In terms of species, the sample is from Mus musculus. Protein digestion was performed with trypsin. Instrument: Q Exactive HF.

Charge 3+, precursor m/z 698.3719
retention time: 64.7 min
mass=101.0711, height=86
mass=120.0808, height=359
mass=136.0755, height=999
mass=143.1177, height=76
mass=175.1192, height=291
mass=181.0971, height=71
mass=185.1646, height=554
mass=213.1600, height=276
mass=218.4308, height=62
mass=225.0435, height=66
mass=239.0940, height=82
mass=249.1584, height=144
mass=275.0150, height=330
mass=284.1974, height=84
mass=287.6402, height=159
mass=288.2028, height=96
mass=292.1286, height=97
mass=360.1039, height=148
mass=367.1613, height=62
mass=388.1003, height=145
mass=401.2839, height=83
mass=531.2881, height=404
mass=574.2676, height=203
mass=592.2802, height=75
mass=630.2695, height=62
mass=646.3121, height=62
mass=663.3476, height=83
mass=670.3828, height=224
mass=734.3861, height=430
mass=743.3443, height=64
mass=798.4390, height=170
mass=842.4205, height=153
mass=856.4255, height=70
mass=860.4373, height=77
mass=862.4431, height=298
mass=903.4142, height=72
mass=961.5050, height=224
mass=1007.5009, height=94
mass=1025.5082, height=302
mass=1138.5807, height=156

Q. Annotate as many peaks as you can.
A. 175.1192 [y1 +R]; 288.2028 [y2 +I]; 401.2839 [y3 +I]; 663.3476 [y5 +M[Oxidation]D]; 734.3861 [y6 +A]; 862.4431 [y7 +Q]; 1025.5082 [y8 +Y]; 1138.5807 [y9 +L]; 213.1600 [b2 +VI]; 284.1974 [b3 +A]; 842.4205 [b8]; 961.5050 [y8-CH4SO]; 1007.5009 [y8-H2O]; 185.1646 [a2]; 292.1286 [int YQ]; 101.0711 [Imm-Q]; 136.0755 [Imm-Y]

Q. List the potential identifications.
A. {"VIAVDQSEILYQAM[Oxidation]DIIR": "very strong"}

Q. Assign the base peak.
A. m/z 136.0755 = Imm-Y; the immonium ion of tyrosine.

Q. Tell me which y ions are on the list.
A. y1, y2, y3, y5, y6, y7, y8 and y9.

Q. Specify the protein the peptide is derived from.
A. Protein arginine N-methyltransferase 3 (Prmt3, Q922H1), residues 278 to 295.